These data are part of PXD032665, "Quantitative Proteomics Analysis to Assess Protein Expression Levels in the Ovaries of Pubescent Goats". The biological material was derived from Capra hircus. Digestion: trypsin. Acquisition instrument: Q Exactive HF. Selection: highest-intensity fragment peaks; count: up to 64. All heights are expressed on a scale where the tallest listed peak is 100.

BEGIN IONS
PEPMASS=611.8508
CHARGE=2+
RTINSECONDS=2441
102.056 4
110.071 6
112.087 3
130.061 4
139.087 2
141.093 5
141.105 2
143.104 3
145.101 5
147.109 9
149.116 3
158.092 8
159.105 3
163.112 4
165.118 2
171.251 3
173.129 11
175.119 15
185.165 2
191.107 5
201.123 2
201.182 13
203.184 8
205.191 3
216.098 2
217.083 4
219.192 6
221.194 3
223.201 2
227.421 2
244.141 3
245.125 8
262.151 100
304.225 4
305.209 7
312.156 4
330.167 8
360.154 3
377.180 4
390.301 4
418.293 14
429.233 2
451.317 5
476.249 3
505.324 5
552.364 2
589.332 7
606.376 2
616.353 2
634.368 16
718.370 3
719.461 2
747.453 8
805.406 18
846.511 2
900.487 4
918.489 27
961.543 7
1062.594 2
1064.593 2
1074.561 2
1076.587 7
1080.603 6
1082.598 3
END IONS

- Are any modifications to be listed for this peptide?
  Yes. What should be reported: an iTRAQ 8-plex tag on the N-terminus.

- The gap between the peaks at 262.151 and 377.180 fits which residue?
  A difference of 115.029 is observed; it matches aspartate (D), residue mass 115.027.

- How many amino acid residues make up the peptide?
  A total of 8 residues.

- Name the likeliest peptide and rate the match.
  {"[+304.2054]-ISEIVDSR": "almost certain, 99%"}

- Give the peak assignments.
  175.119 -> y1; 262.151 -> y2; 377.180 -> y3; 476.249 -> y4; 589.332 -> y5; 718.370 -> y6; 805.406 -> y7; 418.293 -> b1; 505.324 -> b2; 634.368 -> b3; 747.453 -> b4; 846.511 -> b5; 961.543 -> b6; 158.092 -> y1-17; 244.141 -> y2-18; 245.125 -> y2-17; 360.154 -> y3-17; 616.353 -> b3-18; 390.301 -> a1; 606.376 -> a3; 719.461 -> a4; 217.083 -> SE internal; 312.156 -> SEI-18 internal; 330.167 -> SEI internal; 429.233 -> SEIV internal; 102.056 -> imm(E); 112.087 -> imm(R-17); 305.209 -> tag ion